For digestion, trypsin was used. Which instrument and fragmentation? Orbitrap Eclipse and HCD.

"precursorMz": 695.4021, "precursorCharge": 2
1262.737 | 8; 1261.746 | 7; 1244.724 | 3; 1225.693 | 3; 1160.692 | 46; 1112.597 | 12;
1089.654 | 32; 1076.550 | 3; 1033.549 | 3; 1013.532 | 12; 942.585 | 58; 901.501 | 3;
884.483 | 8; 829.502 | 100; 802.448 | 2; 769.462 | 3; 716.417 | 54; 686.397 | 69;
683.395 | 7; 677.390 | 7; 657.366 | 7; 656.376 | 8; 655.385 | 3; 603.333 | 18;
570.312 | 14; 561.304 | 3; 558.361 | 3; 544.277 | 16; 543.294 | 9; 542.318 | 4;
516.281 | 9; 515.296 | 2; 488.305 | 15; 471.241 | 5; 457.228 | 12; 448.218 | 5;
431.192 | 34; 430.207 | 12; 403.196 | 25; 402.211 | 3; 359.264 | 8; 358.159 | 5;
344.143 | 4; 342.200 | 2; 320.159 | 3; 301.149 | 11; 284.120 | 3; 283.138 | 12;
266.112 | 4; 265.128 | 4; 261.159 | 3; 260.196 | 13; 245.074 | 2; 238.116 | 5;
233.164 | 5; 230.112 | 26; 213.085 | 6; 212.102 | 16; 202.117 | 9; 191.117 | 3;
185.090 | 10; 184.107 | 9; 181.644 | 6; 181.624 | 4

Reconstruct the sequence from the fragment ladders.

Given a precursor m/z of 695.4021 and a charge of 2+, the neutral mass equals 1388.790 Da.

Beginning at water plus a proton (19.018), read the y ions from the C-terminus:
y2 260.196: +241.178 = a gap that may be K + L/I (this step gives no order)
y3 359.264: +99.068 = V
y4 488.305: +129.041 = E
y5 603.333: +115.028 = D
y6 716.417: +113.084 = L/I
y7 829.502: +113.085 = L/I
y8 942.585: +113.083 = L/I
y9 1089.654: +147.069 = F
y10 1160.692: +71.038 = A
y11 1261.746: +101.054 = T
Remainder from the last y ion to MH+: 128.05 = Q

b series, read from the N-terminus, starting from a proton (1.007):
b2 230.112: +229.105 = a gap that may be Q + T (this step gives no order)
b3 301.149: +71.037 = A
b4 448.218: +147.069 = F
b5 561.304: +113.086 = L/I

That gives QTAFLLLDEV<gap 241.178>; these steps do not settle the rest. Any L could be I.

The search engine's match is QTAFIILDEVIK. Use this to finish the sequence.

IK accounts for the 241.178 gap (calc. 241.179).
Total: 1388.792 Da calculated, 1388.790 Da from the precursor.

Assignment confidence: 0.99
Peak identities: y2 = 260.196 | y3 = 359.264 | y4 = 488.305 | y5 = 603.333 | y6 = 716.417 | y7 = 829.502 | y8 = 942.585 | y9 = 1089.654 | y10 = 1160.692 | y11 = 1261.746 | b2 = 230.112 | b3 = 301.149 | b4 = 448.218 | b5 = 561.304 | y11-NH3 = 1244.724 | b2-H2O = 212.102 | b2-NH3 = 213.085 | b3-H2O = 283.138 | b3-NH3 = 284.120 | b4-H2O = 430.207 | b4-NH3 = 431.192 | b5-H2O = 543.294 | b5-NH3 = 544.277 | b6-H2O = 656.376 | b6-NH3 = 657.366 | b7-H2O = 769.462 | b8-H2O = 884.483 | b9-H2O = 1013.532 | b10-H2O = 1112.597 | b11-H2O = 1225.693 | a2 = 202.117 | parent-H2O++ = 686.397 | int FI-CO = 233.164 | int DE = 245.074 | int FI = 261.159 | int TAF = 320.159 | int ILD = 342.200 | int DEV = 344.143 | int LDE = 358.159 | int LDEV = 457.228 | int ILDE = 471.241